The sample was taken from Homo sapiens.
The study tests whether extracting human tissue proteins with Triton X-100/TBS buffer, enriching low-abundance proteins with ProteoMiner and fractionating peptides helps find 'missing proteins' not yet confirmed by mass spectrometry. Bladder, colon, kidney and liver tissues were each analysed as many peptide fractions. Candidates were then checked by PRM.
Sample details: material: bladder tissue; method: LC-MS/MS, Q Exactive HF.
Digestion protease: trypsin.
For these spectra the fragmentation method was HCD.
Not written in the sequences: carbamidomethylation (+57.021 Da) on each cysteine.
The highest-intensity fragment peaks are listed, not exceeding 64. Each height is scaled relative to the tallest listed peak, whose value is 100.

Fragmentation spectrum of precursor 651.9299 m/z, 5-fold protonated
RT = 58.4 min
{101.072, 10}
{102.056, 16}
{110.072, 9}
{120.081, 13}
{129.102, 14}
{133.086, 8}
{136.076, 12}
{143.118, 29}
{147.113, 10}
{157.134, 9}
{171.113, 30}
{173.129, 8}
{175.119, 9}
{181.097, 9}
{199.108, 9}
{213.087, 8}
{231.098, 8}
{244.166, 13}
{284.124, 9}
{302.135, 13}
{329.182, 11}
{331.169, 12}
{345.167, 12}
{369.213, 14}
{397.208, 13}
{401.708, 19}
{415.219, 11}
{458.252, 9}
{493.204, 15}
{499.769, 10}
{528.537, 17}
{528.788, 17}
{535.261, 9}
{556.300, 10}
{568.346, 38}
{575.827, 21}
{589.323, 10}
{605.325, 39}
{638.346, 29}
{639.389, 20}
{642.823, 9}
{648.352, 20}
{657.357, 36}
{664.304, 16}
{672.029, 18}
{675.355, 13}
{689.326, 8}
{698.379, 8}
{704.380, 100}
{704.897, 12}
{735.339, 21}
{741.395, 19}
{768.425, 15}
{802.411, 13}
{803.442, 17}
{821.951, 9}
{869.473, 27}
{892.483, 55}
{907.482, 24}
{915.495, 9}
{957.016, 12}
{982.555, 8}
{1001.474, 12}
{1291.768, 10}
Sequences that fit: {"ETAILDDEEQPTVGGGPHLGVYPGHRPGLSR with an M+1 precursor": 0.90}
PTMs: none
Intensity explained: 35%
Bond coverage: 11 of 30
Species: Homo sapiens
Order taken from the database: E1-T2, L5-Q10, P17-H18, G20-S30
What each peak is:
mz,ion
704.380,y(21)+++
605.325,y(18)+++
638.346,y(19)+++
907.482,y(18)++
648.352,y(12)++
672.029,y(20)+++
102.056,a(1)
397.208,b(4)-H2O
302.135,b(3)
704.897,y(13)++
957.016,y(19)++
136.076,immonium Y
415.219,b(4)
101.072,immonium Q
284.124,b(3)-H2O
175.119,y(1)
821.951,y(15)++
110.072,immonium H
213.087,b(2)-H2O
231.098,b(2)